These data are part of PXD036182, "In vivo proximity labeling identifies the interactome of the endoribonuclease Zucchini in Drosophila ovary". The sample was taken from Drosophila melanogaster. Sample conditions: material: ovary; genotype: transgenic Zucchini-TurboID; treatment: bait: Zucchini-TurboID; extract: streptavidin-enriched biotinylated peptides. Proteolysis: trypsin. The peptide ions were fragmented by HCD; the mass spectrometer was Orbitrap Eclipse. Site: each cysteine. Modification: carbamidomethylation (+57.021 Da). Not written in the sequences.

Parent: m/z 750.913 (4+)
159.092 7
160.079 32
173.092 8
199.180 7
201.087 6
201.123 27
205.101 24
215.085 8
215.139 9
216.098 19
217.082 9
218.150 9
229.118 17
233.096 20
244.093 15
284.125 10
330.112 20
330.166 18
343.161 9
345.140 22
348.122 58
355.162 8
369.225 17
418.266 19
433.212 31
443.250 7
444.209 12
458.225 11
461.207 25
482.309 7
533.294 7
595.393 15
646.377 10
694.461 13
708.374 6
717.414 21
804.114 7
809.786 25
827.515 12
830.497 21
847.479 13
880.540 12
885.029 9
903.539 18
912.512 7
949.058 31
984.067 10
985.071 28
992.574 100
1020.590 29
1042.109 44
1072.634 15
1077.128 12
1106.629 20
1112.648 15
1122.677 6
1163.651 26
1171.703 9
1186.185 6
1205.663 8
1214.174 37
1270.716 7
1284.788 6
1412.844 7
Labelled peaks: {"y2": 218.150, "y4": 418.266, "y5": 533.294, "y6": 646.377, "y7": 717.414, "y8": 830.497, "y10": 1072.634, "y11": 1171.703, "y12": 1284.788, "y13": 1412.844, "y15^2": 827.515, "y16^2": 885.029, "y18^2": 949.058, "y19^2": 992.574, "y20^2": 1042.109, "y21^2": 1106.629, "y22^2": 1163.651, "y23^2": 1214.174, "y23^3": 809.786, "y24^2": 1270.716, "y24^3": 847.479, "b2": 233.096, "b3": 348.122, "b4": 461.207, "y2-NH3": 201.123, "y19-NH3^2": 984.067, "y23-NH3^2": 1205.663, "b2-H2O": 215.085, "b3-H2O": 330.112, "a2": 205.101, "a4": 433.212, "int(IT)": 215.139, "int(TN)": 216.098, "int(TD)": 217.082, "int(DI)": 229.118, "int(NE)": 244.093, "int(TDI)": 330.166, "int(NEV)": 343.161, "int(TNE)": 345.140, "int(TDII)": 443.250, "int(TNEV)": 444.209, "int(ITNE)": 458.225}
Putative IDs: {"MTDIITNEVSGADLKQLVNKLALDSIAK": "very strong"}
Modifications: none; Elemental formula: C130H226N34O44S; Bond coverage: 21 of 27; Species: Drosophila melanogaster; Order taken from the database: M1-T2, G11-A12, L14-K15, N19-K20, S25-I26, A27-K28
Likely co-fragmented peptide: EATACTFALAYGSAVKQINKWVLLPPR (4+, m/z 751.91): b2 201.087, y3 369.225, y4 482.309, y5 595.393, y6 694.461, y7 880.540, y9 1122.677